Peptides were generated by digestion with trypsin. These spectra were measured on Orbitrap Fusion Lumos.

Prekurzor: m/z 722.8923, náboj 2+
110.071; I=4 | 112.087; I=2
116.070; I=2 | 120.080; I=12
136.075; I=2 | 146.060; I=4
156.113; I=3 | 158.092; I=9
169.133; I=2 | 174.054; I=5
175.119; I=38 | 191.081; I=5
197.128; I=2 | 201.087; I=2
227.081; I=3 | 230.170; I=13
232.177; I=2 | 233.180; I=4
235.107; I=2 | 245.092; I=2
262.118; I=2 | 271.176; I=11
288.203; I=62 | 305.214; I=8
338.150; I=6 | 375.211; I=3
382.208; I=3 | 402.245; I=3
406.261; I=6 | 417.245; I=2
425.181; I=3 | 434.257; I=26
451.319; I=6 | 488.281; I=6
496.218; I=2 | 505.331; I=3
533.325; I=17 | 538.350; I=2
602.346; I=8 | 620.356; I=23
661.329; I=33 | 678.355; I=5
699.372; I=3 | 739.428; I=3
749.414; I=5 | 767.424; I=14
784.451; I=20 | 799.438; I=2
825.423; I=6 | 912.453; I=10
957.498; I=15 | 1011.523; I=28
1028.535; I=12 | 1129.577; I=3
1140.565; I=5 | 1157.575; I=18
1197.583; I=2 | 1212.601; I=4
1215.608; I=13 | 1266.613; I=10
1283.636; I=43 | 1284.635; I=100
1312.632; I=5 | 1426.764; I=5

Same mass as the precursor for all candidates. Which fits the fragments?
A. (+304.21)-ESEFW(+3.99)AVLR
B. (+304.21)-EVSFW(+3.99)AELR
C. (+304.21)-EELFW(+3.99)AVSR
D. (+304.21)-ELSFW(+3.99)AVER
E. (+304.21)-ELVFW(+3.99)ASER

(+304.21)-EVSFW(+3.99)AELR (B).

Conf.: highly likely
Labelled peaks: 112.09 [immonium R-NH3], 120.08 [immonium F], 158.09 [y1-NH3], 175.12 [y1], 201.09 [internal AE], 235.11 [internal SF], 262.12 [internal W(+3.99)A], 271.18 [y2-NH3], 288.20 [y2], 305.21 [tag ion], 338.15 [internal FW(+3.99)], 406.26 [a1], 417.25 [y3], 425.18 [internal SFW(+3.99)], 434.26 [b1], 488.28 [y4], 496.22 [internal SFW(+3.99)A], 505.33 [a2], 533.33 [b2], 602.35 [b3-H2O], 620.36 [b3], 661.33 [y5-NH3], 678.36 [y5], 739.43 [a4], 749.41 [b4-H2O], 767.42 [b4], 825.42 [y6], 912.45 [y7], 957.50 [b5], 1011.52 [y8], 1028.54 [b6], 1129.58 [a7], 1157.58 [b7]